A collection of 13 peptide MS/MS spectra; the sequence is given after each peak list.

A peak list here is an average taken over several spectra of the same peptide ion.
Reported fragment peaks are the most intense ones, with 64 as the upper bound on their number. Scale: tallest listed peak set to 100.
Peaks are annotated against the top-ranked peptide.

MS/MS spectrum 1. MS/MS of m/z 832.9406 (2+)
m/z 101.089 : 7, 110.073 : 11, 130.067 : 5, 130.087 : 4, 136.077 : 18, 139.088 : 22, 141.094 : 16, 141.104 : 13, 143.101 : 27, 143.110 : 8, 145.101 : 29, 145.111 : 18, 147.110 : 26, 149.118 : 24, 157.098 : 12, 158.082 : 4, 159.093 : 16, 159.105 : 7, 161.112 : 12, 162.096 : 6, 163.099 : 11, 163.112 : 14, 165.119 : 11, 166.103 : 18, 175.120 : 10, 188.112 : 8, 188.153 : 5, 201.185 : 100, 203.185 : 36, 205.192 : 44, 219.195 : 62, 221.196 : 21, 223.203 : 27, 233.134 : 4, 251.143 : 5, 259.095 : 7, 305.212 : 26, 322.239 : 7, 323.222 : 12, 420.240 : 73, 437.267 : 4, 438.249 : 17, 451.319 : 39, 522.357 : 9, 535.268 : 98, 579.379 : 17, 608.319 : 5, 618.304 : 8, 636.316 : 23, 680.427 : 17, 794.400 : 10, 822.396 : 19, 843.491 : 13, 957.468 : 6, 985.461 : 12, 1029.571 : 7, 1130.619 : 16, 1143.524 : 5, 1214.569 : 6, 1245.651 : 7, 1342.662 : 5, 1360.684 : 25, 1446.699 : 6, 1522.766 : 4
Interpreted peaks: 451.319 [y1], 522.357 [y2], 579.379 [y3], 680.427 [y4], 843.491 [y5], 1029.571 [y6], 1130.619 [y7], 1245.651 [y8], 420.240 [b1], 535.268 [b2], 636.316 [b3], 822.396 [b4], 985.461 [b5], 1143.524 [b7], 1214.569 [b8], 618.304 [b3-H2O], 608.319 [a3], 794.400 [a4], 957.468 [a5], 136.077 [imm Y], 159.093 [imm W], 305.212 [cleaved tag]
What it could be:
- [iTRAQ8plex]-DN[Deamidated]TWYTGAK[iTRAQ8plex]	0.99
PTMs: an iTRAQ 8-plex tag on the N-terminus, deamidation on N2 and an iTRAQ 8-plex tag on K9
Elemental formula: C61[13C]14H113N17[15N]2O23
Theoretical neutral mass: 1663.8667 Da
Backbone bonds with an ion: 8 of 8

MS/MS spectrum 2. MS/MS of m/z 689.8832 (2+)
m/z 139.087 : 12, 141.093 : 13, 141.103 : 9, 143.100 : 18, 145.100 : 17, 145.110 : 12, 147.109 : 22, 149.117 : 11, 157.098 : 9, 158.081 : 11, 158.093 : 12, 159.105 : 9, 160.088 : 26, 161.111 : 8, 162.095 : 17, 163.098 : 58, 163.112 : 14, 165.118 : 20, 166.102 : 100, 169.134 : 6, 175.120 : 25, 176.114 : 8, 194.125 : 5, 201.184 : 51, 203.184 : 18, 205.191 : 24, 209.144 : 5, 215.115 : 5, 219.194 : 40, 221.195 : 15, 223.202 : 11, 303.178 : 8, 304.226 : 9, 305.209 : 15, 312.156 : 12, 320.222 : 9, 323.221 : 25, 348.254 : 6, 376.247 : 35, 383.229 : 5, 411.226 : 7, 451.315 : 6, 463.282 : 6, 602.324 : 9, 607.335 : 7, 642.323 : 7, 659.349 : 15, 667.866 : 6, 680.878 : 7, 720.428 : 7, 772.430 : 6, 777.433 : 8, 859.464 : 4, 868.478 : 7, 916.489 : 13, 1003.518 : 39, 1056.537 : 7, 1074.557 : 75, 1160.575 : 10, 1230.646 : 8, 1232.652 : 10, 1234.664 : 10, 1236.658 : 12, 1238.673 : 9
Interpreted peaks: 175.120 [y1], 303.178 [y3], 602.324 [y6], 659.349 [y7], 772.430 [y8], 859.464 [y9], 916.489 [y10], 1003.518 [y11], 376.247 [b1], 463.282 [b2], 607.335 [b4], 720.428 [b5], 777.433 [b6], 158.093 [y1-NH3], 215.115 [y2-NH3], 642.323 [y7-NH3], 348.254 [a1], 680.878 [p-H2O²⁺], 305.209 [cleaved tag]
What it could be:
- [iTRAQ8plex]-ASGSLGPTTAGR	0.99
PTMs: an iTRAQ 8-plex tag on the N-terminus
Elemental formula: C50[13C]7H99N18[15N]O20
Theoretical neutral mass: 1377.7519 Da
Backbone bonds with an ion: 8 of 11

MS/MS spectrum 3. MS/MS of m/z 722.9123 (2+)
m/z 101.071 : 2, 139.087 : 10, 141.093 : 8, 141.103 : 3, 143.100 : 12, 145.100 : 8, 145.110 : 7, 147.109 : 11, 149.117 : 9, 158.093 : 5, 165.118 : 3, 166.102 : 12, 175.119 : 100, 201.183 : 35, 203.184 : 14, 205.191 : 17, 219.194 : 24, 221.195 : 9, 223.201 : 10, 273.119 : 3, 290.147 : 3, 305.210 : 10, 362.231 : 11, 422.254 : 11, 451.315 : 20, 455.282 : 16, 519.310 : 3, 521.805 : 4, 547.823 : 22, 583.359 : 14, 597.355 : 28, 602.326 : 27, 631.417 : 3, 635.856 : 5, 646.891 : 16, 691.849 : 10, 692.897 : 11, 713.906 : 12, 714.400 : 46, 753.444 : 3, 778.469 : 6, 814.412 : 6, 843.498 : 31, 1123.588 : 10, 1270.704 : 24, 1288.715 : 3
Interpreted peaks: 175.119 [y1], 290.147 [y2], 602.326 [y5], 814.412 [y7], 362.231 [b1], 631.417 [b3], 843.498 [b5], 422.254 [b5²⁺], 521.805 [b7²⁺], 1270.704 [b9], 635.856 [b9²⁺], 158.093 [y1-NH3], 273.119 [y2-NH3], 713.906 [p-H2O²⁺], 714.400 [p-NH3²⁺], 101.071 [imm Q], 305.210 [cleaved tag]
What it could be:
- [iTRAQ8plex]-GIRPDQALDR	0.99
PTMs: an iTRAQ 8-plex tag on the N-terminus
Elemental formula: C54[13C]7H105N20[15N]O19
Theoretical neutral mass: 1443.8101 Da
Backbone bonds with an ion: 6 of 9

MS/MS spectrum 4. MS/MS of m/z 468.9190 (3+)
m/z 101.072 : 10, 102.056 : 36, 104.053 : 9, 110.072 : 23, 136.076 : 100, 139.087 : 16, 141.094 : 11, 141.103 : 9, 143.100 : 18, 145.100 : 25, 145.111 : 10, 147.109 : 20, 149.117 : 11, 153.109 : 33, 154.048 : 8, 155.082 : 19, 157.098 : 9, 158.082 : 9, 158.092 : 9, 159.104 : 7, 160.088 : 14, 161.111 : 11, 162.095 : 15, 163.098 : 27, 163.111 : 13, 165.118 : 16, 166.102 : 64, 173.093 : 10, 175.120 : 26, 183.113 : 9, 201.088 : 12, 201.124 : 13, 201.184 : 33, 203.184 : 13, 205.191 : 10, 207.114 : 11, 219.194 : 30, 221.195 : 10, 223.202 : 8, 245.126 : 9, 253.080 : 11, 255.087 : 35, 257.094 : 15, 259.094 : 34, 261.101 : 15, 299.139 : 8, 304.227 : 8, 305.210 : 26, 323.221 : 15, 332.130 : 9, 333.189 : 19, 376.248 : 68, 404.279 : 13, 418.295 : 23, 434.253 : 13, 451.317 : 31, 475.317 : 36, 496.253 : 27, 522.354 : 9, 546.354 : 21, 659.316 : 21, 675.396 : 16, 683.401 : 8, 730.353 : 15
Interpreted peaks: 175.120 [y1], 333.189 [y3], 496.253 [y4], 659.316 [y5], 730.353 [y6], 376.248 [b1], 475.317 [b2], 546.354 [b3], 675.396 [b4], 158.092 [y1-NH3], 245.126 [y2-NH3], 102.056 [imm E], 136.076 [imm Y], 305.210 [cleaved tag]
What it could be:
- [iTRAQ8plex]-AVAEAYYASR	0.99
PTMs: an iTRAQ 8-plex tag on the N-terminus
Elemental formula: C56[13C]7H97N16[15N]O19
Theoretical neutral mass: 1403.7352 Da
Backbone bonds with an ion: 8 of 9

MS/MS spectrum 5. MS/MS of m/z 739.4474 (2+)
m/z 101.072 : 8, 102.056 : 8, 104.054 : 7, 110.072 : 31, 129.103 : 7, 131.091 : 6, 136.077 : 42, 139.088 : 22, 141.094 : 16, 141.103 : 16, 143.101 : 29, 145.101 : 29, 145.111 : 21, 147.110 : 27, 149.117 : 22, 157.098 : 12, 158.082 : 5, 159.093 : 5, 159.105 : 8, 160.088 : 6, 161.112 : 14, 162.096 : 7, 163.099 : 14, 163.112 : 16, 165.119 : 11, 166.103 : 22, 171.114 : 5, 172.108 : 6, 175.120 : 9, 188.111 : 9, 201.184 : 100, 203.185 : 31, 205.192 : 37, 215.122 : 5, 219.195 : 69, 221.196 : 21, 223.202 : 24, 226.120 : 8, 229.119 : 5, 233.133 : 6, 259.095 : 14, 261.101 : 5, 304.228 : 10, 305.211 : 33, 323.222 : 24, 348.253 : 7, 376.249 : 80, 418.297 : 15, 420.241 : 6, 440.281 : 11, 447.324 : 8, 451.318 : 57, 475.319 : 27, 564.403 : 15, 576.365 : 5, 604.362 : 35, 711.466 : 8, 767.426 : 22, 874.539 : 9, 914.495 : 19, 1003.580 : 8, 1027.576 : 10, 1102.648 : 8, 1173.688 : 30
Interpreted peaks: 451.318 [y1], 564.403 [y2], 711.466 [y3], 874.539 [y4], 1003.580 [y5], 1102.648 [y6], 376.249 [b1], 475.319 [b2], 604.362 [b3], 767.426 [b4], 914.495 [b5], 1027.576 [b6], 348.253 [a1], 447.324 [a2], 576.365 [a3], 102.056 [imm E], 136.077 [imm Y], 305.211 [cleaved tag]
What it could be:
- [iTRAQ8plex]-AVEYFLK[iTRAQ8plex]	0.99
PTMs: an iTRAQ 8-plex tag on the N-terminus and an iTRAQ 8-plex tag on K7
Elemental formula: C57[13C]14H112N14[15N]2O17
Theoretical neutral mass: 1476.8802 Da
Backbone bonds with an ion: 6 of 6

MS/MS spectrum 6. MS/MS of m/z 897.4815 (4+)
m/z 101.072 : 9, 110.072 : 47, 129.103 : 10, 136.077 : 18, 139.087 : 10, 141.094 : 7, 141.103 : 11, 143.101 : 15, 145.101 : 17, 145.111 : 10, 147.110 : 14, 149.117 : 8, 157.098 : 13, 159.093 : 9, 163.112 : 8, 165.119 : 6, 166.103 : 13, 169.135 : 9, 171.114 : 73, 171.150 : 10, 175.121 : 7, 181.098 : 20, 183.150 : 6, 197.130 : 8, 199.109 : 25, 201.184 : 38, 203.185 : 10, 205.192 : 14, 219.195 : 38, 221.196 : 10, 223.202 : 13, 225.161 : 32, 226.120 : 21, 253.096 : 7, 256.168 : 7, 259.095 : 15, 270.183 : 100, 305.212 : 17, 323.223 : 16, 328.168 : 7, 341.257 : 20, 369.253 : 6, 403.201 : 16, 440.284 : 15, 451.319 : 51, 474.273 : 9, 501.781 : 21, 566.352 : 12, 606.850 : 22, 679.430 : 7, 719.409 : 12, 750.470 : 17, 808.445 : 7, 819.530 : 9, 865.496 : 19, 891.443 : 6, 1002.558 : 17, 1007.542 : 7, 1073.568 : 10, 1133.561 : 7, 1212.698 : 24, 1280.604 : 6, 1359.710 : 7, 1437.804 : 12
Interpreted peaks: 451.319 [y1], 566.352 [y2], 679.430 [y3], 750.470 [y4], 865.496 [y5], 1002.558 [y6], 501.781 [y6²⁺], 1212.698 [y8], 606.850 [y8²⁺], 1437.804 [y10], 719.409 [y10²⁺], 256.168 [internal GVV], 403.201 [internal PTFG], 101.072 [imm Q], 110.072 [imm H], 136.077 [imm Y], 305.212 [cleaved tag]
What it could be:
- [iTRAQ8plex]-IGVVPTFGVTYTGNYEFPQPLHDALDK[iTRAQ8plex]	0.90
PTMs: an iTRAQ 8-plex tag on the N-terminus and an iTRAQ 8-plex tag on K27
Elemental formula: C153[13C]14H252N38[15N]2O47
Theoretical neutral mass: 3585.8969 Da
Backbone bonds with an ion: 8 of 26

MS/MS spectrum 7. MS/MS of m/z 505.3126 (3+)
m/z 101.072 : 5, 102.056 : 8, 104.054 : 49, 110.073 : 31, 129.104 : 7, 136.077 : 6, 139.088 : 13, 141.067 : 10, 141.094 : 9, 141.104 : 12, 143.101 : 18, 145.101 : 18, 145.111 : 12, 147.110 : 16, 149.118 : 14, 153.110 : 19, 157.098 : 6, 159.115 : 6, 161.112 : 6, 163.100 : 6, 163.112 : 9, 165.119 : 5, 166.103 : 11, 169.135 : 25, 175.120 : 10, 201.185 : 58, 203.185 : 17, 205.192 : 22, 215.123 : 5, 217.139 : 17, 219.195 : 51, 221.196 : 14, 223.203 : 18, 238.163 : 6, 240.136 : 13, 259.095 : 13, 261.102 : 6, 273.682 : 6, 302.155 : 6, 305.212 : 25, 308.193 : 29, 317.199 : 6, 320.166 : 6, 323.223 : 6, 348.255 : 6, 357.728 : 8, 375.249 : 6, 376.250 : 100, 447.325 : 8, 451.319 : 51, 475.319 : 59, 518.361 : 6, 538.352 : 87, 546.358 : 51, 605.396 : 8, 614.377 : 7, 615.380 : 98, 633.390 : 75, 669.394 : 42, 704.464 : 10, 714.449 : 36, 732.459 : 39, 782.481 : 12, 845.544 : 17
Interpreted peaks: 451.319 [y1], 538.352 [y2], 669.394 [y3], 782.481 [y4], 376.250 [b1], 475.319 [b2], 546.358 [b3], 633.390 [b4], 732.459 [b5], 845.544 [b6], 615.380 [b4-H2O], 714.449 [b5-H2O], 348.255 [a1], 447.325 [a2], 518.361 [a3], 605.396 [a4], 704.464 [a5], 104.054 [imm M], 305.212 [cleaved tag]
What it could be:
- [iTRAQ8plex]-AVASVLMSK[iTRAQ8plex]	0.99
PTMs: an iTRAQ 8-plex tag on the N-terminus and an iTRAQ 8-plex tag on K9
Elemental formula: C53[13C]14H120N16[15N]2O18S
Theoretical neutral mass: 1512.9159 Da
Backbone bonds with an ion: 8 of 8

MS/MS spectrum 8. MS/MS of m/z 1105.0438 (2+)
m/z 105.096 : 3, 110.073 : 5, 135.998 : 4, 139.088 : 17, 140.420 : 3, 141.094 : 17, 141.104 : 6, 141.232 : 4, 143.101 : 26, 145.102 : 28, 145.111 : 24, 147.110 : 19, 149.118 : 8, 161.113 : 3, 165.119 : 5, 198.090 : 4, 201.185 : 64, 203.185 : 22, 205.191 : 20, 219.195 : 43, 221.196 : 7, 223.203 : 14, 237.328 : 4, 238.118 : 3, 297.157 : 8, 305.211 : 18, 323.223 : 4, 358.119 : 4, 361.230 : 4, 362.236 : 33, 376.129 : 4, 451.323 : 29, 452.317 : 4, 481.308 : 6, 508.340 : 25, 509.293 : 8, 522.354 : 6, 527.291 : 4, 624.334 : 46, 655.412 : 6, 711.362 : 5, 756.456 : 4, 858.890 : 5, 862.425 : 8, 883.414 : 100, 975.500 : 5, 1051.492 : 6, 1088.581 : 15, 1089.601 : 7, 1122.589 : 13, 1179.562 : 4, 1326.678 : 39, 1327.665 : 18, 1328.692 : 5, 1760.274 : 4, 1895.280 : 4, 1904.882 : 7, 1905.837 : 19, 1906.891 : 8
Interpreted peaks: 451.323 [y1], 508.340 [y2], 655.412 [y3], 756.456 [y4], 1326.678 [y9], 362.236 [b1], 624.334 [b3], 711.362 [b4], 883.414 [b6], 1051.492 [b8], 1179.562 [b9], 481.308 [a2], 297.157 [internal PAQ], 358.119 [internal C[Carbamidomethyl]NT-H2O], 376.129 [internal C[Carbamidomethyl]NT], 305.211 [cleaved tag], 1327.665 [y9 M+1]
What it could be:
- [iTRAQ8plex]-GFDSGDPAQC[Carbamidomethyl]NTFGK[iTRAQ8plex]	0.99
PTMs: an iTRAQ 8-plex tag on the N-terminus, carbamidomethylation on C10 and an iTRAQ 8-plex tag on K15
Elemental formula: C81[13C]14H145N25[15N]2O31S
Theoretical neutral mass: 2208.0731 Da
Backbone bonds with an ion: 10 of 14

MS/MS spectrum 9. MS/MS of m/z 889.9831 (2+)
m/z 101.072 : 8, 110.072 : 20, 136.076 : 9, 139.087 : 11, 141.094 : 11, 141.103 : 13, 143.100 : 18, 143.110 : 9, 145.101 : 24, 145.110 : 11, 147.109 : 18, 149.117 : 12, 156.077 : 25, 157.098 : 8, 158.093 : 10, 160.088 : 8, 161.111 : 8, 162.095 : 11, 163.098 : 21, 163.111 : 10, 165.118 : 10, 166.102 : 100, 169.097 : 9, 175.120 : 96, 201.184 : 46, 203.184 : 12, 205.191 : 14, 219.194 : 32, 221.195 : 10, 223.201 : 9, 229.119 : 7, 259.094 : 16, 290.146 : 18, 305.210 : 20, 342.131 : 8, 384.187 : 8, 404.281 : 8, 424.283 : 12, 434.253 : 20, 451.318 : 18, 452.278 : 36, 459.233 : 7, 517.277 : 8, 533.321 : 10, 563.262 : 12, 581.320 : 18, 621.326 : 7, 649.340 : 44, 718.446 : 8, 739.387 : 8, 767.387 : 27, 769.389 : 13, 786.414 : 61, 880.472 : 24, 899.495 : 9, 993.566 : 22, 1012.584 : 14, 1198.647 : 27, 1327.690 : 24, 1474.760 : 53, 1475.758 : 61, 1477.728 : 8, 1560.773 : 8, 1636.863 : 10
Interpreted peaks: 175.120 [y1], 290.146 [y2], 786.414 [y7], 899.495 [y8], 1012.584 [y9], 1198.647 [y11], 1327.690 [y12], 452.278 [b1], 581.320 [b2], 767.387 [b4], 880.472 [b5], 993.566 [b6], 158.093 [y1-NH3], 769.389 [y7-NH3], 424.283 [a1], 739.387 [a4], 384.187 [internal PASQ], 101.072 [imm Q], 305.210 [cleaved tag]
What it could be:
- [iTRAQ8plex]-FEGELIPASQIDR	0.99
PTMs: an iTRAQ 8-plex tag on the N-terminus
Elemental formula: C72[13C]7H127N20[15N]O25
Theoretical neutral mass: 1777.9517 Da
Backbone bonds with an ion: 7 of 12

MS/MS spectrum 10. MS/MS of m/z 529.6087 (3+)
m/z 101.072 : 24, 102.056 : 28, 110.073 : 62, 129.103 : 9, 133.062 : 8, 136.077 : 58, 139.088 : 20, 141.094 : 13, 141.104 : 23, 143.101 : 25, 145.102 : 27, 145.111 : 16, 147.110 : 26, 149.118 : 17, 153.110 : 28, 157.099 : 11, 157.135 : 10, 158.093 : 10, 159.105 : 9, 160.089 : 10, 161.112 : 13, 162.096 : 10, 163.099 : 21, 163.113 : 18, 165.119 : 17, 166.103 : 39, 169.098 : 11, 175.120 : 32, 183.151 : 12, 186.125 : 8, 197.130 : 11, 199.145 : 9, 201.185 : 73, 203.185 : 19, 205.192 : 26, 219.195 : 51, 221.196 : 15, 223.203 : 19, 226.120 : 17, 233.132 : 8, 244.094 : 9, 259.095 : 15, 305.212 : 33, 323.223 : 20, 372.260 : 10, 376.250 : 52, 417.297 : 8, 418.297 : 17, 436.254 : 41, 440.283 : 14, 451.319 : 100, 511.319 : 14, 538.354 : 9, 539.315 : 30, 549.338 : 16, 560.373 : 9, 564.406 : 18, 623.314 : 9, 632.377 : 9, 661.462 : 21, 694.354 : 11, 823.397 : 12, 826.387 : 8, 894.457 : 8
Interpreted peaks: 175.120 [y1], 623.314 [y5], 694.354 [y6], 823.397 [y7], 376.250 [b1], 539.315 [b2], 158.093 [y1-NH3], 511.319 [a2], 101.072 [imm Q], 102.056 [imm E], 136.077 [imm Y], 305.212 [cleaved tag]
What it could be:
- [iTRAQ8plex]-AYPQEAAEFTR	0.99
PTMs: an iTRAQ 8-plex tag on the N-terminus
Elemental formula: C64[13C]7H107N18[15N]O22
Theoretical neutral mass: 1585.8043 Da
Backbone bonds with an ion: 6 of 10

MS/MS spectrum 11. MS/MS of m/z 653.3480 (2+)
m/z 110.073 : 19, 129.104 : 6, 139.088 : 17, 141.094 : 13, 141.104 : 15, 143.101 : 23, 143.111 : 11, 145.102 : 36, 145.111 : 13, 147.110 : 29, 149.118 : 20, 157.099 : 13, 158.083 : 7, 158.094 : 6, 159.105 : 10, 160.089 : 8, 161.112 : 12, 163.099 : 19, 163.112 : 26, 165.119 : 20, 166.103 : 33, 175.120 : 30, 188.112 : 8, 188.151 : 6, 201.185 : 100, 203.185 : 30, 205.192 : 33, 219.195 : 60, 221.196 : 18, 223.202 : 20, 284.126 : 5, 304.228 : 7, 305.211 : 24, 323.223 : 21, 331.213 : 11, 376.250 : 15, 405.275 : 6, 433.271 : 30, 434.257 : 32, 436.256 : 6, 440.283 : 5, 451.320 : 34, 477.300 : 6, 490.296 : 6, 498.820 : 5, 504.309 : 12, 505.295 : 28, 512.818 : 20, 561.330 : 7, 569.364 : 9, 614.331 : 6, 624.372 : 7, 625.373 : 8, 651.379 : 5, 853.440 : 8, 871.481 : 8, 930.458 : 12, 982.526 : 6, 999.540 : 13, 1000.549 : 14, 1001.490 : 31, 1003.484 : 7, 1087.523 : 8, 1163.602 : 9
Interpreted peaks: 175.120 [y1], 331.213 [y3], 614.331 [y6], 930.458 [y9], 376.250 [b1], 490.296 [b2], 561.330 [b3], 158.094 [y1-NH3], 305.211 [cleaved tag]
What it could be:
- [iTRAQ8plex]-ANAMGPEGVR	0.90
PTMs: an iTRAQ 8-plex tag on the N-terminus
Elemental formula: C47[13C]7H92N17[15N]O17S
Theoretical neutral mass: 1304.6814 Da
Backbone bonds with an ion: 6 of 9

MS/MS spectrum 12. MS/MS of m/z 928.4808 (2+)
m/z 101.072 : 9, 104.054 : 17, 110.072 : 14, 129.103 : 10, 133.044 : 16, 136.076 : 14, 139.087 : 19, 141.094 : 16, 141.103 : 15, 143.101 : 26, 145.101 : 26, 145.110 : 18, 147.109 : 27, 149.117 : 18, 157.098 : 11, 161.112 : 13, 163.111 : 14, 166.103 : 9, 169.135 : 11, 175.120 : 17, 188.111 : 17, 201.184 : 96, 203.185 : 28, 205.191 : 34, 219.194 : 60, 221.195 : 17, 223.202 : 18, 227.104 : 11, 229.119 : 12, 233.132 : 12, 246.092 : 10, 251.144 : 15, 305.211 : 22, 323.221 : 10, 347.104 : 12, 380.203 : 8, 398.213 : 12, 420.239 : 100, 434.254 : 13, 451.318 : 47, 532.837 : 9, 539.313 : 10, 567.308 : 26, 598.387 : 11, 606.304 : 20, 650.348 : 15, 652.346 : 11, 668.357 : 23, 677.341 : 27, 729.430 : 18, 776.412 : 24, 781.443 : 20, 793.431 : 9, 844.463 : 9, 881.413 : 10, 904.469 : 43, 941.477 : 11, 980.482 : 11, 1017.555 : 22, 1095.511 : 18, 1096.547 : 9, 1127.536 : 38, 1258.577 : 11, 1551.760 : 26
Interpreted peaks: 451.318 [y1], 598.387 [y2], 729.430 [y3], 844.463 [y4], 420.239 [b1], 567.308 [b2], 668.357 [b3], 781.443 [b4], 941.477 [b5], 1127.536 [b7], 1258.577 [b8], 650.348 [b3-H2O], 539.313 [a2], 347.104 [internal C[Carbamidomethyl]AD], 104.054 [imm M], 133.044 [imm C(cam)], 305.211 [cleaved tag]
What it could be:
- [iTRAQ8plex]-DFTLC[Carbamidomethyl]ADMFK[iTRAQ8plex]	0.99
PTMs: an iTRAQ 8-plex tag on the N-terminus, carbamidomethylation on C5 and an iTRAQ 8-plex tag on K10
Elemental formula: C69[13C]14H130N18[15N]2O23S2
Theoretical neutral mass: 1854.9470 Da
Backbone bonds with an ion: 9 of 9

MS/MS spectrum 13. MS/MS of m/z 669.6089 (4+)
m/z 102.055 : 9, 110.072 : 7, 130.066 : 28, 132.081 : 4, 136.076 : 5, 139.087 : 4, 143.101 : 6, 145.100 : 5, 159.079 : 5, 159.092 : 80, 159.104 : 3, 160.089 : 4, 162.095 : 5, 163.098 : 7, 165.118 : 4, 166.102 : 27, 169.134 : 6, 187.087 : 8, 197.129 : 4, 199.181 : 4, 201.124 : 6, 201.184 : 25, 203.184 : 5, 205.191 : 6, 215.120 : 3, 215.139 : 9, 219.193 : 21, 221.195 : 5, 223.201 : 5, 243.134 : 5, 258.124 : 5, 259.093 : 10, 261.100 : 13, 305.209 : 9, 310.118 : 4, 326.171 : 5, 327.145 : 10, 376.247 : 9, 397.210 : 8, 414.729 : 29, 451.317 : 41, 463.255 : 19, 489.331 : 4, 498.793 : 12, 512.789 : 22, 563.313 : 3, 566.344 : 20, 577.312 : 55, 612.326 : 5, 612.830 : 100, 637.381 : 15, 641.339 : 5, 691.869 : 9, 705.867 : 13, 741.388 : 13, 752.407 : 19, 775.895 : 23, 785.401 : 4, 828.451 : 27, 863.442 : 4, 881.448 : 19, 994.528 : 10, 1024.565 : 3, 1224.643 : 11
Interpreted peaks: 451.317 [y1], 566.344 [y2], 637.381 [y3], 752.407 [y4], 881.448 [y5], 994.528 [y6], 376.247 [b1], 489.331 [b2], 828.451 [b5], 414.729 [b5²⁺], 463.255 [b6²⁺], 1024.565 [b7], 512.789 [b7²⁺], 577.312 [b8²⁺], 1224.643 [b9], 612.830 [b9²⁺], 705.867 [b10²⁺], 741.388 [b11²⁺], 863.442 [y5-H2O], 775.895 [b12-H2O²⁺], 159.079 [internal AS], 169.134 [internal PV-CO], 197.129 [internal PV], 201.124 [internal SI], 215.139 [internal IE-CO], 243.134 [internal IE], 258.124 [internal AW], 326.171 [internal PVE], 397.210 [internal PVEA], 102.055 [imm E], 110.072 [imm H], 159.092 [imm W], 305.209 [cleaved tag]
What it could be:
- [iTRAQ8plex]-ALHSDPVEAWASIIEDADK[iTRAQ8plex]	0.99
PTMs: an iTRAQ 8-plex tag on the N-terminus and an iTRAQ 8-plex tag on K19
Elemental formula: C105[13C]14H187N29[15N]2O38
Theoretical neutral mass: 2674.4064 Da
Backbone bonds with an ion: 15 of 18

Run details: The sample material stems from Escherichia coli. Fragmentation by HCD.